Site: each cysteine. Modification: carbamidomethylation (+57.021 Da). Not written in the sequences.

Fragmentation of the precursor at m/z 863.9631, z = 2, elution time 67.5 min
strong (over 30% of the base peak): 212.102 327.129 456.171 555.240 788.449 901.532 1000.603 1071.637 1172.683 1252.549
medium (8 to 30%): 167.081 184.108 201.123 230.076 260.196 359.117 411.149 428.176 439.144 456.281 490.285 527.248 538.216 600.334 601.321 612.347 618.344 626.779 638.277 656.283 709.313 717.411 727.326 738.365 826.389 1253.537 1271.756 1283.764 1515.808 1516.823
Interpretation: PNDEVTAVLAVQTELK, 0.99
Mods: none
Calculated monoisotopic mass: 1725.9149 Da
Mass error: -1.9 ppm
Bonds covered: 12 of 15
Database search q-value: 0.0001
Protein: Prolactin-inducible protein (PIP, P12273)
Protein positions: 48-63
Species: Homo sapiens
Observed mass: 1725.912 Da
Order taken from the database: P1-N2, T13-E14, L15-K16
Matched peaks:
ion	m/z
y2+	260.196
y4+	490.285
y5+	618.344
y6+	717.411
y7+	788.449
y8+	901.532
y9+	1000.603
y10+	1071.637
y11+	1172.683
y12+	1271.756
y14+	1515.808
b2+	212.102
b3+	327.129
b4+	456.171
b5+	555.240
b6+	656.283
b7+	727.326
b8+	826.389
y5-H2O+	600.334
y5-NH3+	601.321
b4-NH3+	439.144
b5-NH3+	538.216
b6-H2O+	638.277
b7-H2O+	709.313
a2+	184.108
a4+	428.176
a5+	527.248
internal-VT	201.123
internal-ND	230.076
internal-NDE	359.117
y14+ isotope	1516.823

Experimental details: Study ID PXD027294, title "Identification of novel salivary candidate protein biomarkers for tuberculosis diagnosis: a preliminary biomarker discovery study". In terms of species, the sample is from Homo sapiens. Recorded for this sample: material: saliva. The digestion used trypsin. The instrument in this experiment was Q Exactive; ions were fragmented by HCD.